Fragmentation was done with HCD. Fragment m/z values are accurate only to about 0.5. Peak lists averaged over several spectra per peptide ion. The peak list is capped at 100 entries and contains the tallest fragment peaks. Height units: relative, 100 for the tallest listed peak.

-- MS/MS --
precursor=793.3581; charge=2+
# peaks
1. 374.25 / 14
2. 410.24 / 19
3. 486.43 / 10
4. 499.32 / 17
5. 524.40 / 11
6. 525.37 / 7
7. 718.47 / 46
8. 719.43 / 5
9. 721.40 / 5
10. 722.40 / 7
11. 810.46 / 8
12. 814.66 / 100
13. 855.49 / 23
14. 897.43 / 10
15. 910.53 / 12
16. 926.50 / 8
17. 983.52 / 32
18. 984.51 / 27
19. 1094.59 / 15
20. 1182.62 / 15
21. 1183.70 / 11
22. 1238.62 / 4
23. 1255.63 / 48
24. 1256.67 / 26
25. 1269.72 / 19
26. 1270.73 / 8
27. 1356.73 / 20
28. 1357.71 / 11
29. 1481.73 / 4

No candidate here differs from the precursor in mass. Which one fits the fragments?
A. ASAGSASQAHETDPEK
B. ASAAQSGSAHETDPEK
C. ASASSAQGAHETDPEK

Best fit: C
Ion matches (b and y): 6 for A, 5 for B and 8 for C.

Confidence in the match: high
Marked peaks: 499.32 [b11^2] | 718.47 [y6] | 719.43 [y6 M+1] | 855.49 [y7] | 926.50 [y8] | 983.52 [y9] | 1094.59 [y10-NH3] | 1182.62 [y11] | 1183.70 [y11 M+1] | 1269.72 [y12] | 1270.73 [y12 M+1] | 1356.73 [y13] | 1357.71 [y13 M+1]